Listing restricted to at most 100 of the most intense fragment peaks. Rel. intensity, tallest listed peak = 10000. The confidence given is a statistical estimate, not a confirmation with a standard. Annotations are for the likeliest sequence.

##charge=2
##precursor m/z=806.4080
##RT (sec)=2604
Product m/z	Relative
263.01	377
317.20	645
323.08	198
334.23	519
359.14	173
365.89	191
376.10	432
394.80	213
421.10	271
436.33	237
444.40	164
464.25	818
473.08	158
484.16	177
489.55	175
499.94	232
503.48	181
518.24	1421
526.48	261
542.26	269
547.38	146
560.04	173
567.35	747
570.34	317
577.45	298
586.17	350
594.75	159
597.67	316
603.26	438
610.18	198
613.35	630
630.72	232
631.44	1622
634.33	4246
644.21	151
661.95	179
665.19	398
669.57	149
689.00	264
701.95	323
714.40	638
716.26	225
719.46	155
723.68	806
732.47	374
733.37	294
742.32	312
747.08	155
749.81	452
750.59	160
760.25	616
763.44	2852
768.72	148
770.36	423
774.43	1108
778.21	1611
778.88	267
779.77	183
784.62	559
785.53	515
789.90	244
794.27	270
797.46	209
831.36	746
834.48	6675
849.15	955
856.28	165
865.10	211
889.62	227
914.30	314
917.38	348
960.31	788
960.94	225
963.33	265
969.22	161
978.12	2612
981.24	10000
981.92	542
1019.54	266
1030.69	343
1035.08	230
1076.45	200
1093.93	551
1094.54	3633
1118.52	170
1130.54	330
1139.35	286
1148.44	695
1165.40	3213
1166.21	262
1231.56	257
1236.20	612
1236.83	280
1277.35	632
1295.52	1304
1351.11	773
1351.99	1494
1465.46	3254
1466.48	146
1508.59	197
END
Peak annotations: y_3 (317.20), b_3 (376.10), y_4 (464.25), b_5 (518.24), y_5 (577.45), a_6 (603.26), b_6-H2O (613.35), b_6 (631.44), y_6 (634.33), y_14^2+ (749.81), b_7-H2O (760.25), y_7 (763.44), b_7 (778.21), precursor-H2O^2+ (797.46), b_8-H2O (831.36), y_8 (834.48), b_8 (849.15), b_9-H2O (960.31), b_9 (978.12), y_9 (981.24), y_10 (1094.54), b_11-H2O (1130.54), y_11 (1165.40), y_11 isotope (1166.21), b_12 (1295.52), b_14 (1465.46), b_14 isotope (1466.48)
Peptide candidates: {"LM(ox)DAALFAEGLM(ox)GLK": 0.99}
Mods: oxidation on M2 and oxidation on M12
Molecular formula: C71H118N16O22S2
Monoisotopic mass: 1610.8048 Da
Precursor mass error: -2.1 ppm
Backbone bonds with an ion: 12 of 14
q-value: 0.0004
From protein: Acetate CoA-transferase YdiF (ydiF, A0A136WE04)
Protein positions: 506-520
Measured neutral mass: 1610.801 Da
Order taken from the database: M2-D3, G13-L14

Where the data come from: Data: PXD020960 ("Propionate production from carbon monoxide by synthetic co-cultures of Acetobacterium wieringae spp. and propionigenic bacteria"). Organisms in this study: Acetobacterium wieringae and Anaerotignum neopropionicum DSM 3847. The sample: strain: Acetobacterium wieringae strain JM + Anaerotignum neopropionicum DSM 3847; material: cell pellet; treatment: carbon monoxide with 20 mM acetate; medium: basal medium with 1 mM formate, 0.1 g/L yeast extract, 20 mM acetate, CO/N2/CO2 (50:30:20) headspace; time: day 15; extract: SDS lysate, in-gel trypsin digest; fraction: gel slice 2. Enzyme used for proteolysis: trypsin. The instrument in this experiment was LTQ Orbitrap; ions were fragmented by CID. Expect fragment mass errors of up to 0.5 m/z.